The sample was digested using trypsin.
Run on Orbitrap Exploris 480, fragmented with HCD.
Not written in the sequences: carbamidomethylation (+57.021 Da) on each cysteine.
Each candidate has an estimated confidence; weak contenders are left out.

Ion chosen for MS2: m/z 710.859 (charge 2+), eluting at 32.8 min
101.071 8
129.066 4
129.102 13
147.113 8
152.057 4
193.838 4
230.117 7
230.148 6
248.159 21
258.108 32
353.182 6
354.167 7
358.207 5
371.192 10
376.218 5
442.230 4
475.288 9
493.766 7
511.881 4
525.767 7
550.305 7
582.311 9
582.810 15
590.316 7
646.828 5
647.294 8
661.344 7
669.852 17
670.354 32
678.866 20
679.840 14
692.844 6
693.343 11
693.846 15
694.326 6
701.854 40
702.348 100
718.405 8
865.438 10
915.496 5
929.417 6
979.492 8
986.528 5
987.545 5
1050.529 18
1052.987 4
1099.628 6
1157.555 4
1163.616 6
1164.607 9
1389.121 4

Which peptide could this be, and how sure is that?
QEIANM[Oxidation]KDVQTK (almost certain, 99%)

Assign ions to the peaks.
a1 (101.071), y1-H2O (129.102), y1 (147.113), a2 (230.117), y2-H2O (230.148), y2 (248.159), b2 (258.108), b3-H2O (353.182), b3-NH3 (354.167), y3-H2O (358.207), b3 (371.192), y3 (376.218), b4 (442.230), y4 (475.288), y9-CH4SO 2+ (493.766), y9 2+ (525.767), y10-CH4SO 2+ (550.305), y10 2+ (582.311), y5 (590.316), y11 2+ (646.828), p-H2O 2+ (701.854), p-NH3 2+ (702.348), y6 (718.405), y7 (865.438), y8-CH4SO (915.496), b8-NH3 (929.417), y8 (979.492), y9-CH4SO (986.528), y9 (1050.529), y10 (1163.616)

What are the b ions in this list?
b2, b3 and b4.